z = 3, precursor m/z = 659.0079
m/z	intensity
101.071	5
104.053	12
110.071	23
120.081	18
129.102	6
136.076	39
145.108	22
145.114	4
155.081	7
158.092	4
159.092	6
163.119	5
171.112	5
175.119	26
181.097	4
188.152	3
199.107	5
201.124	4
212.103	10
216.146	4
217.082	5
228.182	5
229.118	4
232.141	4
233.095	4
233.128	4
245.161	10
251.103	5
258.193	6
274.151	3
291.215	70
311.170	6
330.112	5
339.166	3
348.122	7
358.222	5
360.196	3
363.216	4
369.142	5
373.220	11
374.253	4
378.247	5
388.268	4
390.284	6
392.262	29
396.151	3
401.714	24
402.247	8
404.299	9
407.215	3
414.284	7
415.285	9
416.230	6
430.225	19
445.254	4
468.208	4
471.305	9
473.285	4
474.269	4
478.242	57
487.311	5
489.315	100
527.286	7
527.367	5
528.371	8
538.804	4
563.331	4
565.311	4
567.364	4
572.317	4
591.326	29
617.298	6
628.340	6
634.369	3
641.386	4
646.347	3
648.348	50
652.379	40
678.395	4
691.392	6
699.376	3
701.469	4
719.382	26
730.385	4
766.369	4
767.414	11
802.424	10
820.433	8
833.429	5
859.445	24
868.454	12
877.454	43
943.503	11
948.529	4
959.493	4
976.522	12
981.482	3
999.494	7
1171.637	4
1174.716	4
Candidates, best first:
1. [iTRAQ4plex]-AFDLGATGVMTDYPTK[iTRAQ4plex] | firm, 99%
Mods: an iTRAQ 4-plex tag on the N-terminus and an iTRAQ 4-plex tag on K16; Chemical formula: C83[13C]6H139N19[15N]2O27S; Precursor mass error: +0.3 ppm; Share of listed intensity explained: 64%; Bond coverage: 14 of 15; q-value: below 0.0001; Source protein: Lysophospholipase D GDPD1 (Gdpd1, Q9CRY7); Organism: Mus musculus; Precursor neutral mass: 1974.002 Da
Explained peaks:
- imm(M), 104.05
- imm(F), 120.08
- imm(Y), 136.08
- cleaved tag, 145.11
- int(LG), 171.11
- int(PT-H2O), 181.10
- a1, 188.15
- int(PT), 199.11
- int(DL-CO), 201.12
- b1, 216.15
- int(TD), 217.08
- int(DL), 229.12
- int(MT), 233.10
- y3 2+, 245.16
- y1, 291.22
- int(MTD-H2O), 330.11
- int(MTD), 348.12
- b2, 363.22
- y2-H2O, 374.25
- y2, 392.26
- y3-H2O, 471.31
- b3, 478.24
- y3, 489.32
- a4, 563.33
- b4, 591.33
- y4-H2O, 634.37
- b5, 648.35
- y4, 652.38
- a6, 691.39
- b6, 719.38
- b7-H2O, 802.42
- b7, 820.43
- b8-H2O, 859.45
- y6, 868.45
- b8, 877.45
- a9, 948.53
- b9, 976.52
- y7-H2O, 981.48
- y7, 999.49

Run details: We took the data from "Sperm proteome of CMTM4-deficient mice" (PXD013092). In terms of species, the sample is from Mus musculus. Conditions of this sample: material: sperm; itraq mix: Cmtm4 knockout and wild type. The digesting enzyme was trypsin. MS instrument: Q Exactive.